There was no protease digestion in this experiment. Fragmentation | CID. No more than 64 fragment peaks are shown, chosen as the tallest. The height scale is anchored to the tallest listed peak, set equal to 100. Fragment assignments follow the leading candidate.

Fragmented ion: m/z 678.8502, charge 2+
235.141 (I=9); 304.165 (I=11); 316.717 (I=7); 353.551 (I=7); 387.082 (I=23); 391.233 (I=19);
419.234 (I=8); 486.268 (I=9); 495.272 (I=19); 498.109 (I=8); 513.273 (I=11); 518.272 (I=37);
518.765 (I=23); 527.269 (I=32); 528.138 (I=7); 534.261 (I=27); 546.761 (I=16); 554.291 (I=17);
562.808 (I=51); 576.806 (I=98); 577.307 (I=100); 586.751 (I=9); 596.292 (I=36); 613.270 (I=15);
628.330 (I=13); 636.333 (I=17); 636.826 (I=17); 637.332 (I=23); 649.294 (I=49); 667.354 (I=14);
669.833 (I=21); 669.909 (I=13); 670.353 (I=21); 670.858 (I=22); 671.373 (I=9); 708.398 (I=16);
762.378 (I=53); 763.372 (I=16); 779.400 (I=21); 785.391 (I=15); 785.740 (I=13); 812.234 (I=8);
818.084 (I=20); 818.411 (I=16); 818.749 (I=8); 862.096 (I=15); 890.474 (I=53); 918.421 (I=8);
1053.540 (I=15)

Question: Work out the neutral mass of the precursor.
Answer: 1355.686 Da, from (m/z − 1.00728) × 2.

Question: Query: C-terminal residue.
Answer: Tryptophan, W.

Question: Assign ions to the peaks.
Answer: 304.165: y2, 708.398: y5, 419.234: b3, 534.261: b4, 649.294: b5, 762.378: b6, 890.474: b7, 1053.540: b8, 527.269: b8++, 576.806: b9++, 518.272: b8-H2O++, 518.765: b8-NH3++, 669.833: precursor-H2O++, 391.233: int(KYV), 577.307: b9++ iso1

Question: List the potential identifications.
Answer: RVYDDLKYVW, 0.99

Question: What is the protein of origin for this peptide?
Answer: N-acylglucosamine 2-epimerase (RENBP, P51606), residues 57 to 66.

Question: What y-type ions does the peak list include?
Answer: y2 and y5.

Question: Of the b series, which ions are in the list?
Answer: b3, b4, b5, b6, b7, b8 and b9.